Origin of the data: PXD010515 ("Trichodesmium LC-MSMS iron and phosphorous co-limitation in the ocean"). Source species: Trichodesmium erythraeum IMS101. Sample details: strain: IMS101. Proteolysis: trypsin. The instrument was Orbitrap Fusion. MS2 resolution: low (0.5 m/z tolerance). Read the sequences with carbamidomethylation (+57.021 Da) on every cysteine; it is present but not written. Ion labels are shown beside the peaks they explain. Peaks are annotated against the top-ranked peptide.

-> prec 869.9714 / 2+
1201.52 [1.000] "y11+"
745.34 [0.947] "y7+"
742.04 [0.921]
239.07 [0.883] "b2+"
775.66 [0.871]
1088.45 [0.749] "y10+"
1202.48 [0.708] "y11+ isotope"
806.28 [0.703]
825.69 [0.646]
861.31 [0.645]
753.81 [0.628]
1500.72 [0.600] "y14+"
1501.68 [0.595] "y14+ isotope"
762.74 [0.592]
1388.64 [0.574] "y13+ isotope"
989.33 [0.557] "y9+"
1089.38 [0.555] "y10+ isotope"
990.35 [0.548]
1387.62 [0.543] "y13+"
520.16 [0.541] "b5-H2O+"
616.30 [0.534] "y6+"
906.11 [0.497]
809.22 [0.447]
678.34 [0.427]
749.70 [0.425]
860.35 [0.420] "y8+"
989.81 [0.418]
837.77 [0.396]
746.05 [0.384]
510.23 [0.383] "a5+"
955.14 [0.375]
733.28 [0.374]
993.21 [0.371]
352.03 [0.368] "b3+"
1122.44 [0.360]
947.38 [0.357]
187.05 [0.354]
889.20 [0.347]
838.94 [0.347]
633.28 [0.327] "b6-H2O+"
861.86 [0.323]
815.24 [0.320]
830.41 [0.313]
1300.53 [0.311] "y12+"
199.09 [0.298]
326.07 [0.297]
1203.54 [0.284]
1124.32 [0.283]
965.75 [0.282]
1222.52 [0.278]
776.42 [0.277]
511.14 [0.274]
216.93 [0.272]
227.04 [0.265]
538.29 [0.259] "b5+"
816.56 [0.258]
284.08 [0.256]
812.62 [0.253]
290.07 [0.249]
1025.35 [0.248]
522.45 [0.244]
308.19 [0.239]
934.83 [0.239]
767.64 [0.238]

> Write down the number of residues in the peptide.
Residues: 16.

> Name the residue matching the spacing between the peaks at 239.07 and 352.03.
Spacing 112.96 -> leucine or isoleucine (L/I), residue mass 113.08.

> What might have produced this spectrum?
HTLSVLVEDEAGVLTR (very high, 99%)

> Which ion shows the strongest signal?
Identity of m/z 1201.52: y11+ - the last 11 residues (LVEDEAGVLTR), charge 1+.

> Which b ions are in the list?
b2, b3 and b5.

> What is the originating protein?
Acetolactate synthase small subunit (Tery_1850, Q114G8), residues 3 to 18.

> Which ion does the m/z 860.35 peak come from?
Assignment for m/z 860.35: y8+, i.e. the last 8 residues (DEAGVLTR), charge 1+.